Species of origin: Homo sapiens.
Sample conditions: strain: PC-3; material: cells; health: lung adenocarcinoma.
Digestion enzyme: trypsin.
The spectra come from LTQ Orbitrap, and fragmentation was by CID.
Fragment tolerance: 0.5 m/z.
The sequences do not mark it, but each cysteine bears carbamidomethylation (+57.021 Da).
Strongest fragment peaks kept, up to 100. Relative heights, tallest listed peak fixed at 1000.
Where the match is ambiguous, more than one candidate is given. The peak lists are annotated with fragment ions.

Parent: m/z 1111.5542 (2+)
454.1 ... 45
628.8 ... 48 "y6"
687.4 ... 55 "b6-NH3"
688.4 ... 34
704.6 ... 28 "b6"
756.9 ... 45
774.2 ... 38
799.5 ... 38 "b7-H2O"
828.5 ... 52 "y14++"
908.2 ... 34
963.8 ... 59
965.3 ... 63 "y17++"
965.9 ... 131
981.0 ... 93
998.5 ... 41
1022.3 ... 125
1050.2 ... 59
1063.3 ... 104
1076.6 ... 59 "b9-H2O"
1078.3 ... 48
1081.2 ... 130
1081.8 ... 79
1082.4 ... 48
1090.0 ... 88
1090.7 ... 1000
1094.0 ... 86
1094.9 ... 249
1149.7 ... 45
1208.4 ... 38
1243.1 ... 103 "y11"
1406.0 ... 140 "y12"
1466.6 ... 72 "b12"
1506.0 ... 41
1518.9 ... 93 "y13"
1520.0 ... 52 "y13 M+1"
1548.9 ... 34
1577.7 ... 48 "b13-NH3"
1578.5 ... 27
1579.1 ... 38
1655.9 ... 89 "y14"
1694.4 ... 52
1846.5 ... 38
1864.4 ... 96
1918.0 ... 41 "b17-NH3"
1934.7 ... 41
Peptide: [Carbamyl]-HIDSAHLYNNEEQVGLAIR (probable)
Modified residues: carbamylation on the N-terminus | Theoretical neutral mass: 2221.0876 Da | Explained intensity: 25% | Cleavages seen: 7 of 18 | Neutral mass: 2221.094 Da | Stretches of unproven order: H1-I2, D3-A5, N9-E12, V14-R19